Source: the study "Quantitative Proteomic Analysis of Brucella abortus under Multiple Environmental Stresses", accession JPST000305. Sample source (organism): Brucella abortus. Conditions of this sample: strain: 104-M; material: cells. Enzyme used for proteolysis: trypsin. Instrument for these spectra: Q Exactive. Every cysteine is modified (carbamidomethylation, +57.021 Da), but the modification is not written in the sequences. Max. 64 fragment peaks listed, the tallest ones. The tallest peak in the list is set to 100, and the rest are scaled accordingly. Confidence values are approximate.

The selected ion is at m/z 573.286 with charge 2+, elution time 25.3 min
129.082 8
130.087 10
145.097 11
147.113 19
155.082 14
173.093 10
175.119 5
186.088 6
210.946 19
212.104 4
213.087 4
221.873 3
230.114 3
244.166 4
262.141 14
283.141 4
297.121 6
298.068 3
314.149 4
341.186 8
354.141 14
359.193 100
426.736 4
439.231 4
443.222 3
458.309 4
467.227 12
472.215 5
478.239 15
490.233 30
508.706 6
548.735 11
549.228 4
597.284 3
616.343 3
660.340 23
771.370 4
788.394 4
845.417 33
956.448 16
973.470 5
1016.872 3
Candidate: ATQGQGLMPDK [near certain]
Modified residues: none; Elemental formula: C47H80N14O17S; Intensity explained: 74%; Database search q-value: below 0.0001; Species: Brucella abortus; Stretches of unproven order: A1-T2, G6-L7
Marked peaks:
* 147.11 = y1 +K
* 262.14 = y2 +D
* 359.19 = y3 +P
* 490.23 = y4 +M
* 660.34 = y6 +GL
* 788.39 = y7 +Q
* 845.42 = y8 +G
* 973.47 = y9 +Q
* 173.09 = b2 +AT
* 130.09 = y1-17
* 341.19 = y3-18
* 472.22 = y4-18
* 771.37 = y7-17
* 956.45 = y9-17
* 478.24 = y9-18^2+
* 155.08 = b2-18
* 283.14 = b3-18
* 145.10 = a2
* 186.09 = QG internal
* 212.10 = TQ-18 internal
* 213.09 = PD internal
* 230.11 = TQ internal
* 314.15 = QGQ internal